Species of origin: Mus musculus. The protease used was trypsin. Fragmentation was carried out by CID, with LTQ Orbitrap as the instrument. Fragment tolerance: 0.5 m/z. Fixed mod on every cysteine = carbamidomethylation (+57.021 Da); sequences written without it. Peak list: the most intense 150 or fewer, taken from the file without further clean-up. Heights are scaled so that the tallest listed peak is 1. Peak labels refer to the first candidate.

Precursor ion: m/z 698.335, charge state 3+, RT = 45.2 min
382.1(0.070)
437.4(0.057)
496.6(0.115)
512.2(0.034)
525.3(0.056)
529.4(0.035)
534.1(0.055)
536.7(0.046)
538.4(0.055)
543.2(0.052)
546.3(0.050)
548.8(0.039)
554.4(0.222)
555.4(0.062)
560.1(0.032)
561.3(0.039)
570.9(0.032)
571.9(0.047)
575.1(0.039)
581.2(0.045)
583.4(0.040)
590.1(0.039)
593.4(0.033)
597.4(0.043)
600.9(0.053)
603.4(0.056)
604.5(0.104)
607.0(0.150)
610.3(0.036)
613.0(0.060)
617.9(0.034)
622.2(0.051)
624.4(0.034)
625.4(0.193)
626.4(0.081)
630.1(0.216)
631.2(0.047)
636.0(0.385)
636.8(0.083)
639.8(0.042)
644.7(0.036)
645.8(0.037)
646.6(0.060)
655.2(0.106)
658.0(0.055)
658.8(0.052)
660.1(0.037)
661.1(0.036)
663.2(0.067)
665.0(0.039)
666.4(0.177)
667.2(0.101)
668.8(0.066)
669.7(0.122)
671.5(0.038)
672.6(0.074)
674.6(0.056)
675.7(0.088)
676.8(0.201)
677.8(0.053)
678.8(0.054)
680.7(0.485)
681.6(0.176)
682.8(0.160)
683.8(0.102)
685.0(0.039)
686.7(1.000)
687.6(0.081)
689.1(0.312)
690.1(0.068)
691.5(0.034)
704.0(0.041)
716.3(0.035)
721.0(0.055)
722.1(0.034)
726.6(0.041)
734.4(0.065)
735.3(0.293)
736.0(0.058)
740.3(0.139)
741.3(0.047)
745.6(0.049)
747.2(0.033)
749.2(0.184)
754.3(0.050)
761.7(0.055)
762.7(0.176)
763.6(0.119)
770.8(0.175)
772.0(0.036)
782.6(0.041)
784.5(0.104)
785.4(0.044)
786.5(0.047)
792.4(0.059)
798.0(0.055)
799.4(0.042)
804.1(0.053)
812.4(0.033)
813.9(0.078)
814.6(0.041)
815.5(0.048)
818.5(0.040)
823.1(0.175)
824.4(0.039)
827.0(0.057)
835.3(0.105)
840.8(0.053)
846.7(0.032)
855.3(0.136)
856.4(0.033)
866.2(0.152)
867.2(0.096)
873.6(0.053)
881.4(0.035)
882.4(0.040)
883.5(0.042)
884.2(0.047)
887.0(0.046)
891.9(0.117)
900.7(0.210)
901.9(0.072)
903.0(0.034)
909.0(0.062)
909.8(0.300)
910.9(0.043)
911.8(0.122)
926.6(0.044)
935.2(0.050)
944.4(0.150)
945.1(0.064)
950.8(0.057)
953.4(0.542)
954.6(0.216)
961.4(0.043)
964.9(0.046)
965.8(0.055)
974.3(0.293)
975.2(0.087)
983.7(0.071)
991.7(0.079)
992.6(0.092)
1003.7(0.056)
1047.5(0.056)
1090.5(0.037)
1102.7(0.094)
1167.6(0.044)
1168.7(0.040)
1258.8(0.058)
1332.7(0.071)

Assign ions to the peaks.
554.4 y4
625.4 y5
991.7 y8
496.6 y8^2
1258.8 y11
630.1 y11^2
680.7 y12^2
749.2 y13^2
866.2 y15^2
909.8 y16^2
607.0 y16^3
953.4 y17^2
636.0 y17^3
669.7 y18^3
597.4 b6
734.4 b7
835.3 b8
1102.7 b11
666.4 b13^2
735.3 b14^2
770.8 b15^2
974.3 b18^2
900.7 b17^2 or y16-18^2
555.4 y4 13C
626.4 y5 13C

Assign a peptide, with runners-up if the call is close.
#1 STSSSFHTPAVTQHAPYFK - strong

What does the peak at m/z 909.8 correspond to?
The annotation at m/z 909.8 is y16^2, which stands for the last 16 residues (SSFHTPAVTQHAPYFK), charge 2+.